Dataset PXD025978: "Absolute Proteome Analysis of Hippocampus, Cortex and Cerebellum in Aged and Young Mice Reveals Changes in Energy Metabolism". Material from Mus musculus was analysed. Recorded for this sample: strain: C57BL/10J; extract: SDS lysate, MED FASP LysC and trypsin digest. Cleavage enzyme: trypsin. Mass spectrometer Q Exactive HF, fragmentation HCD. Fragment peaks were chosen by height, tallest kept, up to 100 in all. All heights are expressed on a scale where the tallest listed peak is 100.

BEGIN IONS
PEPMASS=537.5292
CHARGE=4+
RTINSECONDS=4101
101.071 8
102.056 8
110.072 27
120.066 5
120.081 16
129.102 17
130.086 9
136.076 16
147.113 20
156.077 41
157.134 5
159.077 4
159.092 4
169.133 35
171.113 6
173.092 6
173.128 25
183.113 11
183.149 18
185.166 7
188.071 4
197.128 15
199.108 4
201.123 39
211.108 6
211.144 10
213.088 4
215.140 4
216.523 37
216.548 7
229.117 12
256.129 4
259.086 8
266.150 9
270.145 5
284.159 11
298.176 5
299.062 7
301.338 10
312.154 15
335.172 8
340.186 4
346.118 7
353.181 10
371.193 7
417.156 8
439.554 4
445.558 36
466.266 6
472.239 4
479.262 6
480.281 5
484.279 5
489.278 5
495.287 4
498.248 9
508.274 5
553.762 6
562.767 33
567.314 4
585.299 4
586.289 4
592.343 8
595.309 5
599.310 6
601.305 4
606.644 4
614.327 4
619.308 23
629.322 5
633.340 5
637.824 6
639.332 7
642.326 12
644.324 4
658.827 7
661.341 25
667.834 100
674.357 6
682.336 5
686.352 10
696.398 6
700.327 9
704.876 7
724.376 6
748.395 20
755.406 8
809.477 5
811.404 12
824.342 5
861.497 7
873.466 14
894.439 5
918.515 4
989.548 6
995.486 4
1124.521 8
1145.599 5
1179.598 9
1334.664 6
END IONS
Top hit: EVTPVSSIPIETHRALASCH, confident
Modifications: none | Elemental formula: C92H151N27O30S | Monoisotopic mass: 2146.0841 Da | Cleavages seen: 13 of 19 | Termini: one end was not made by the enzyme | Residues whose order the peaks leave open: E1-V2, P4-V5, H13-L16
Labelled peaks: 102.056: a1; 110.072: Imm-H; 156.077: y1; 159.077: AS internal; 169.133: PV-CO internal; 171.113: TP-CO internal; 183.149: IP-CO internal; 197.128: PV internal; 199.108: TP internal; 201.123: a2; 211.108: b2-H2O; 211.144: IP internal; 229.117: b2; 259.086: y2; 266.150: PVS-H2O internal; 284.159: PVS internal; 298.176: VTP internal; 312.154: b3-H2O; 340.186: PIE internal; 346.118: y3; 371.193: PVSS internal; 417.156: y4; 445.558: y12+++; 484.279: PVSSI internal; 498.248: y9++; 508.274: b5-H2O; 553.762: y10-H2O++; 562.767: y10++; 595.309: b6-H2O; 606.644: y17+++; 619.308: y11++; 658.827: y12-H2O++; 667.834: y12++; 682.336: b7-H2O; 724.376: y13++; 811.404: y15++; 894.439: y8; 995.486: y9; 1124.521: y10; 1334.664: y12